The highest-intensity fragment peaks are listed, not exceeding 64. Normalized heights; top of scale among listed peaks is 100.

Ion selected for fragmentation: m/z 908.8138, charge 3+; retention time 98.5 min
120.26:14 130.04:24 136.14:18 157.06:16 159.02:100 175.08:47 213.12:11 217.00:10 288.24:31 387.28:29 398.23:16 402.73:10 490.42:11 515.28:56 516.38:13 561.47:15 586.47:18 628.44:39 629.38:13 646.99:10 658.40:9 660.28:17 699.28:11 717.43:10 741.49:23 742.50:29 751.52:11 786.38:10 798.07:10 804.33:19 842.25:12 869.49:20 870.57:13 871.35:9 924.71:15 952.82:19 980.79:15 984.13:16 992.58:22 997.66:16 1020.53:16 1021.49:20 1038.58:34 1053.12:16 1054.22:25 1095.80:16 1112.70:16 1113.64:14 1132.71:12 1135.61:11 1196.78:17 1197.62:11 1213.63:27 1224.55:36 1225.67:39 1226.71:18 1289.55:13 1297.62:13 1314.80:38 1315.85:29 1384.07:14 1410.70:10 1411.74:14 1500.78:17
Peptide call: RAAVYVGSFSWWTTDQQLIQVIR
Conf.: 0.99
Modifications: none; Theoretical neutral mass: 2723.4184 Da; Share of listed intensity explained: 64%; Backbone bonds with an ion: 17 of 22; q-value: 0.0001; Organism: Mus musculus; Stretches of unproven order: R1-V4, Y5-V6, F9-S10
Interpreted peaks: 136.14 Imm-Y, 157.06 y1-H2O+, 159.02 Imm-W, 175.08 y1+, 288.24 y2+, 387.28 y3+, 398.23 b4+, 402.73 b8++, 515.28 y4+, 516.38 y4+ iso1, 628.44 y5+, 629.38 y5+ iso1, 660.28 b6+, 699.28 b7-H2O+, 717.43 b7+, 741.49 y6+, 786.38 b8-H2O+, 798.07 b14-H2O++, 804.33 b8+, 869.49 y7+, 870.57 y7+ iso1, 992.58 b17++, 997.66 y8+, 1020.53 b10-H2O+, 1021.49 b10-NH3+, 1038.58 b10+, 1112.70 y9+, 1113.64 y9+ iso1, 1213.63 y10+, 1224.55 b11+, 1314.80 y11+, 1315.85 y11+ iso1, 1410.70 b12+, 1500.78 y12+

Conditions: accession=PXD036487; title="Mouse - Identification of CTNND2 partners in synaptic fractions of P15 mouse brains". Sample from Mus musculus. Sample conditions: strain: Swiss; material: brain synaptic membrane fraction; time: postnatal day 15. Proteolysis was carried out with trypsin. Peptides were fragmented with HCD and the spectra were recorded on Orbitrap Fusion. Low-resolution MS/MS; allow 0.5 m/z on fragment masses.